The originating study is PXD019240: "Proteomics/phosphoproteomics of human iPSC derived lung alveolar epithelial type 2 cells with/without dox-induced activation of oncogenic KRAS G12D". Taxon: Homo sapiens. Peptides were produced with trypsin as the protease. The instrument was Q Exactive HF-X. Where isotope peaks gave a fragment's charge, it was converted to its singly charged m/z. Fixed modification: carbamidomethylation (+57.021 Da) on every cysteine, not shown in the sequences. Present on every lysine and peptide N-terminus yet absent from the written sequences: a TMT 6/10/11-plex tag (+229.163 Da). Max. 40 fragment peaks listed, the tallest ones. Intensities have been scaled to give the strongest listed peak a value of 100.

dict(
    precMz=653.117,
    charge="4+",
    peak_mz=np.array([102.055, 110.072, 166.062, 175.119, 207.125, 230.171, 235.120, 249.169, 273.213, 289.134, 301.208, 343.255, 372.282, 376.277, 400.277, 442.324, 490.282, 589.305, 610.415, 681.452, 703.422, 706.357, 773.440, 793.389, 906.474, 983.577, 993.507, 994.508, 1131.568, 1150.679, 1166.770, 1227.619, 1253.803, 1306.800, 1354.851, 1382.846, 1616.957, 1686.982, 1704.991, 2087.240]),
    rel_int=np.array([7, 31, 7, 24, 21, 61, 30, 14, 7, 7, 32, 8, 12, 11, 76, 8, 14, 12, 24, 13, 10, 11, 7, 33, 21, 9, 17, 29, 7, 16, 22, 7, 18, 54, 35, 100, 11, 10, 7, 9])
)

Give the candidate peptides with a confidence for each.
AVPIAQKSEPHSLSSEALMR, probability 0.99

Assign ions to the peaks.
175.119: y1 | 490.282: y4 | 706.357: y6 | 793.389: y7 | 906.474: y8 | 993.507: y9 | 1227.619: y11 | 301.208: b1 | 400.277: b2 | 610.415: b4 | 681.452: b5 | 1166.770: b7 | 1253.803: b8 | 1382.846: b9 | 1616.957: b11 | 289.134: y2-NH3 | 273.213: a1 | 372.282: a2 | 1354.851: a9 | 207.125: PH-CO internal | 235.120: PH internal | 102.055: imm(E) | 110.072: imm(H) | 230.171: tag ion

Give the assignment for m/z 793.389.
The peak at m/z 793.389 is y7: the last 7 residues (SSEALMR), charge 1+.

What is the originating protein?
Diablo IAP-binding mitochondrial protein (DIABLO, Q9NR28), residues 56 to 75.